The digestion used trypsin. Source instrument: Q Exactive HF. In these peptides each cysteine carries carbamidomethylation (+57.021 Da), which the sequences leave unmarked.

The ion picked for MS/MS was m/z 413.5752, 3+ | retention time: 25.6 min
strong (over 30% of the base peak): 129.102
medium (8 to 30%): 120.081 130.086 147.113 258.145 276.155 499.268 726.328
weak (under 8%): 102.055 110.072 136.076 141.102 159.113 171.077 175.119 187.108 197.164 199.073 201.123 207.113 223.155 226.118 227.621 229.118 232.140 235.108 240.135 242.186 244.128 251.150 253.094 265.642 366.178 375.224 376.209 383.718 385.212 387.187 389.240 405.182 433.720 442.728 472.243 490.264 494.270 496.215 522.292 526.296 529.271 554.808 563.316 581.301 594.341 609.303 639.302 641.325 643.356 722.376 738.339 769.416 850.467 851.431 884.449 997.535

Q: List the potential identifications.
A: LKLDKDHLEK
Match probability: 99%
Runners-up: none found

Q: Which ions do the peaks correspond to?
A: y1 (147.113), y2 (276.155), y3 (389.240), y4 (526.296), y5 (641.325), y6 (769.416), y6++ (385.212), y7 (884.449), y7++ (442.728), y8 (997.535), y8++ (499.268), y9++ (563.316), b2 (242.186), y1-H2O (129.102), y1-NH3 (130.086), y2-H2O (258.145), y6-H2O++ (376.209), y7-H2O++ (433.720), y8-H2O++ (490.264), y9-NH3++ (554.808), DHL internal (366.178), LDKD internal (472.243), KDHL internal (494.270), DKDH internal (496.215), imm(E) (102.055), imm(H) (110.072)

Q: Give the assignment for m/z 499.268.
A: m/z 499.268 represents y8++, namely the last 8 residues (LDKDHLEK), charge 2+.

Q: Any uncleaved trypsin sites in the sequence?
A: n = 2; after K2 and K5.

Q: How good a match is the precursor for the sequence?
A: Taking 413.5750 as the calculated m/z, the error equals +0.6 ppm.

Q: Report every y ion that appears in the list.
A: y1, y2, y3, y4, y5, y6, y7, y8 and y9.